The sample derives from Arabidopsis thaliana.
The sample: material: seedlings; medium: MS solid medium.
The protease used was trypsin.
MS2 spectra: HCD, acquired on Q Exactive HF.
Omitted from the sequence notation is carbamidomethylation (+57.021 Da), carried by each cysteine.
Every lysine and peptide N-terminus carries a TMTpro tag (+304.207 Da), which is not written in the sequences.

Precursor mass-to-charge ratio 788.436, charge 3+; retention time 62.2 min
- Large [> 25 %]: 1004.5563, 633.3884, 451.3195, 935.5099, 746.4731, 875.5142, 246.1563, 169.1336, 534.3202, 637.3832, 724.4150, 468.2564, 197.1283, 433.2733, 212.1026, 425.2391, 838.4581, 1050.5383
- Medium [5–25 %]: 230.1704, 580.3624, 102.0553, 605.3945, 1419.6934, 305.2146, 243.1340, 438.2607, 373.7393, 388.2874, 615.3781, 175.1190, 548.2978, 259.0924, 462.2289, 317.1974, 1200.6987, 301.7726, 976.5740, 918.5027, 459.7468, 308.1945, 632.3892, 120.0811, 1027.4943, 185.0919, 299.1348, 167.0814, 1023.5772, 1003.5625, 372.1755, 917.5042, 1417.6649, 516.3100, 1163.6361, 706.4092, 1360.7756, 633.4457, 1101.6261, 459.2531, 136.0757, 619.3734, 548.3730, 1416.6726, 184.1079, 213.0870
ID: QTVIEEPVIDPNSGEK (almost certain, 99%)
Modified residues: only the fixed ones; Molecular formula: C91[13C]14H173N21[15N]4O35; Intensity explained: 77%; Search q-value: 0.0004; Measured neutral mass: 2362.286 Da; Order not fixed by the main ion series: P7-I9
Annotation: 102.06 = Imm-E, 169.13 = PV-28 internal, 184.11 = PN-28 internal, 185.09 = DP-28 internal, 197.13 = PV internal, 212.10 = PN internal, 213.09 = DP internal, 243.13 = IE internal, 259.09 = EE internal, 299.13 = PNS internal, 305.21 = intact tag, 372.18 = IEE internal, 425.24 = PVID internal, 433.27 = b1, 451.32 = y1, 459.25 = y6-18^2, 459.75 = y6-17^2, 468.26 = y6^2, 516.31 = b2-18, 534.32 = b2, 580.36 = y2, 605.39 = a3, 615.38 = b3-18, 619.37 = y3-18, 633.39 = b3, 637.38 = y3, 706.41 = y4-18, 724.42 = y4, 746.47 = b4, 838.46 = y5, 875.51 = b5, 917.50 = y6-18, 935.51 = y6, 1004.56 = b6, 1050.54 = y7